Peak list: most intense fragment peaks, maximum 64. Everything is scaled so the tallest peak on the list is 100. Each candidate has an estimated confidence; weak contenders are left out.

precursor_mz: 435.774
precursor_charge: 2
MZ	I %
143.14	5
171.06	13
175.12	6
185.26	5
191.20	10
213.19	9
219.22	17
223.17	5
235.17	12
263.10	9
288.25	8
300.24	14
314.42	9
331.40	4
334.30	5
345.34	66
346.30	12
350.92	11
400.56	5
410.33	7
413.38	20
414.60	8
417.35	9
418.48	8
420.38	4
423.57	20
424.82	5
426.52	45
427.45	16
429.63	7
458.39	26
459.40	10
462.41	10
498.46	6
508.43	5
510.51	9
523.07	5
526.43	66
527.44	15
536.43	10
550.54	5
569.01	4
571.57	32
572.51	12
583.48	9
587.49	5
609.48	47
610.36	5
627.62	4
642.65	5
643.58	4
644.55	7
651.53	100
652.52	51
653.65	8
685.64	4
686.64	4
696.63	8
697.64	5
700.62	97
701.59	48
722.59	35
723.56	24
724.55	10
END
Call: AVELLGIR
Assignment confidence: confident, 99%
Alternative assignments: none
Mods: none | Theoretical neutral mass: 869.5335 Da | Share of listed intensity explained: 48% | Bond coverage: 6 of 7 | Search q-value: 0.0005 | Residues the ladder does not order: A1-V2
Explained peaks:
700.62	y6
345.34	y3
526.43	b5
701.59	y6 isotope
426.52	precursor-H2O++
571.57	y5
458.39	y4
413.38	b4
527.44	b5 isotope
300.24	b3
572.51	y5 isotope
350.92	y6++
459.40	y4 isotope
583.48	b6
696.63	b7
288.25	y2
175.12	y1
498.46	a5
143.14	a2
508.43	b5-H2O

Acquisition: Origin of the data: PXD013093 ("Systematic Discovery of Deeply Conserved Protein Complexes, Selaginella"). Sample organism: Selaginella moellendorffii. Conditions of this sample: run type: fraction series; material: green tissue; extract: native protein extract, size exclusion chromatography; fraction: SEC fraction 23. Protease: trypsin. MS instrument: Orbitrap Fusion Lumos. Fragment masses are of low resolution, good to about 0.5 m/z.